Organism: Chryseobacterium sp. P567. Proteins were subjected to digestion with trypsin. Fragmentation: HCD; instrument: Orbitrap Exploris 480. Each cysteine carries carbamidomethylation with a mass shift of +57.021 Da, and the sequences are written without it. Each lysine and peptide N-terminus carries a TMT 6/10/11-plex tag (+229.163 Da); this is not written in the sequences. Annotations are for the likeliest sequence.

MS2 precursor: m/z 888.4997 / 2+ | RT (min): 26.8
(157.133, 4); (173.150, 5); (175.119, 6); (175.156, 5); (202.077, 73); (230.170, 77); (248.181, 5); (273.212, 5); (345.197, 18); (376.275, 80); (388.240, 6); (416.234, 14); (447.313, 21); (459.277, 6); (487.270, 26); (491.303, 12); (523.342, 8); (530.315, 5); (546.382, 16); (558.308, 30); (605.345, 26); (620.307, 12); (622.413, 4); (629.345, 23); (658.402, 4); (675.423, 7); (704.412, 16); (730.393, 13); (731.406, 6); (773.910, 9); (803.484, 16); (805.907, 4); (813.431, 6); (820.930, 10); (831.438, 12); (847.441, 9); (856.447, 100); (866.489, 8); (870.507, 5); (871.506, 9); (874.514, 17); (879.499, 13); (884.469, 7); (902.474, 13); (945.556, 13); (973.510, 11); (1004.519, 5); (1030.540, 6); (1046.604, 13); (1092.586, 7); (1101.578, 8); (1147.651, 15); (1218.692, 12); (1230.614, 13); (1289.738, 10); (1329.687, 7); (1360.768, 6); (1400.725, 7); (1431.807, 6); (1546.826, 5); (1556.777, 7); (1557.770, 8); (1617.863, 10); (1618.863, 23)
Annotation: 230.170 = cleaved tag, 345.197 = b1, 376.275 = y1, 388.240 = a2, 416.234 = b2, 447.313 = y2, 459.277 = a3, 487.270 = b3, 530.315 = a4, 546.382 = y3, 558.308 = b4, 629.345 = b5, 658.402 = y4-NH3, 675.423 = y4, 730.393 = b6, 803.484 = y6, 813.431 = b7-H2O, 831.438 = b7, 874.514 = y7, 879.499 = precursor-H2O++, 884.469 = b8-H2O, 902.474 = b8, 945.556 = y8, 973.510 = b9, 1030.540 = b10, 1046.604 = y9, 1101.578 = b11, 1147.651 = y10, 1218.692 = y11, 1230.614 = b12, 1289.738 = y12, 1329.687 = b13, 1360.768 = y13, 1400.725 = b14, 1431.807 = y14
Likeliest peptide: DAAAATTAAGAEVAK
Assignment confidence: 0.99
Precursor mass error: +1.0 ppm
Intensity explained: 58%
Cleavages seen: 14 of 14
Observed mass: 1774.985 Da